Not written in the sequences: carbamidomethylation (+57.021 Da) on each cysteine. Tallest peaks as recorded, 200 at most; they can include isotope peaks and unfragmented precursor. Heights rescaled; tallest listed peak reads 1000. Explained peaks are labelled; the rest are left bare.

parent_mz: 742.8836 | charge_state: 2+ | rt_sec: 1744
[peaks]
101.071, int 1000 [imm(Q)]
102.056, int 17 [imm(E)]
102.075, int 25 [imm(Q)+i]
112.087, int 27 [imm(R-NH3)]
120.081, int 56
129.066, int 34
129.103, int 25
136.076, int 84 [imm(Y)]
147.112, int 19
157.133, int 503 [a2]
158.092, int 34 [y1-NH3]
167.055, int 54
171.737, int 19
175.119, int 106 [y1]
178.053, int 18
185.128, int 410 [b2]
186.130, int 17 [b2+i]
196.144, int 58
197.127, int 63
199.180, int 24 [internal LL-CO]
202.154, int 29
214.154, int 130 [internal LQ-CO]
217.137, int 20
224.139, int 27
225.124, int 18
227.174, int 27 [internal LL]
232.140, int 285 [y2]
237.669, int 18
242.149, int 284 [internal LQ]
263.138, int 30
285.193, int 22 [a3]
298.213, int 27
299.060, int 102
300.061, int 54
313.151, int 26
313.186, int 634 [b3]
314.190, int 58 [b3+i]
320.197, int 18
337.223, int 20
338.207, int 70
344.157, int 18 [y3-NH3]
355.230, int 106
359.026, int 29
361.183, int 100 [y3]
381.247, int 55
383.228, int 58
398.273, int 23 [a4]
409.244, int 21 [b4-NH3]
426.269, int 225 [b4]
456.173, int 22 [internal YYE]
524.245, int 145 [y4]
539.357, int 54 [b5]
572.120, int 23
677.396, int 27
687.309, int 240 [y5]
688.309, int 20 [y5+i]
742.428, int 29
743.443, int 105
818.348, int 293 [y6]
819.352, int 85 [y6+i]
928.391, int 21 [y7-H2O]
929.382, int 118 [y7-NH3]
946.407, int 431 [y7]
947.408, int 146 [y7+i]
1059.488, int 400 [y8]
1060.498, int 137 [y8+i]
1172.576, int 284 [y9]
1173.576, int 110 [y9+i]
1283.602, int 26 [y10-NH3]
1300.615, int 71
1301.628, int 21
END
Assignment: ALQLLQMYYEGR (confidence 0.99)
Precursor error: +2.2 ppm
Bond coverage: 10 of 11
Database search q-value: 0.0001
Protein: RNA cytidine acetyltransferase (NAT10, Q9H0A0)
Neutral mass: 1483.753 Da
Stretches of unproven order: A1-L2

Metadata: The sample is from Homo sapiens. Sample conditions: strain: HEK293T; material: cell lysate; genotype: transient expression of GFP; treatment: GFP bait (control); medium: DMEM with 10% fetal bovine serum; extract: GFP-Trap pulldown. Protein digestion was performed with trypsin. The peptide ions were fragmented by HCD; the mass spectrometer was Orbitrap Fusion Lumos.